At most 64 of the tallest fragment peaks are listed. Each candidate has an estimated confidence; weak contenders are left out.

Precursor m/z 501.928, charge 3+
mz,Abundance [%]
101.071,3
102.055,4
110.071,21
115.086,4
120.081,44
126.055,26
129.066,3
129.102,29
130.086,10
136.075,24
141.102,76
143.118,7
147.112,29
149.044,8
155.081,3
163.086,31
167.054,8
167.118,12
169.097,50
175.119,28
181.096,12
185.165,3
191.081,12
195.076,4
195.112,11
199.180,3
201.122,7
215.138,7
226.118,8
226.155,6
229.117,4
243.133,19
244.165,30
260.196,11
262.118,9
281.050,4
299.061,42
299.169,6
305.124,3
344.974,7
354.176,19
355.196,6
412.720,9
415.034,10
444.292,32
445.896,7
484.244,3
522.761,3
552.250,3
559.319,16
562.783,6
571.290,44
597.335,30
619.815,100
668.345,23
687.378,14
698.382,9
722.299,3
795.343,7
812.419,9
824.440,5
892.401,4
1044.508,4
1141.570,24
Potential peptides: {"APPPPGYHQN(deam)GVIR": "99%"}
Modifications: deamidation on N10; Elemental formula: C68H102N20O19; Calculated mass: 1502.7630 Da; Intensity explained: 51%; Source protein: Unconventional myosin-Ie (MYO1E, Q12965); Residues: 955-968; Residues the ladder does not order: A1-P2, G6-Y7, G11-I13
Ions assigned:
| m/z | ion |
|---|---|
| 175.119 | y1 +R |
| 444.292 | y4 +GVI |
| 559.319 | y5 +N(deam) |
| 687.378 | y6 +Q |
| 824.440 | y7 +H |
| 412.720 | y7²⁺ |
| 1044.508 | y9 +GY |
| 522.761 | y9²⁺ |
| 1141.570 | y10 +P |
| 571.290 | y10²⁺ |
| 619.815 | y11²⁺ +P |
| 668.345 | y12²⁺ +P |
| 445.896 | y12³⁺ |
| 169.097 | b2 +AP |
| 562.783 | y10-NH3²⁺ |
| 141.102 | a2 |
| 155.081 | internal PG |
| 167.118 | internal PP-CO |
| 195.112 | internal PP |
| 101.071 | imm(Q) |
| 110.071 | imm(H) |
| 136.075 | imm(Y) |

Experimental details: The sample was prepared from Homo sapiens. Sample details: run type: fraction series; strain: MHCC97H; material: cells; health: hepatocellular carcinoma; method: Q Exactive, data-dependent LC-MS/MS. These are HCD spectra.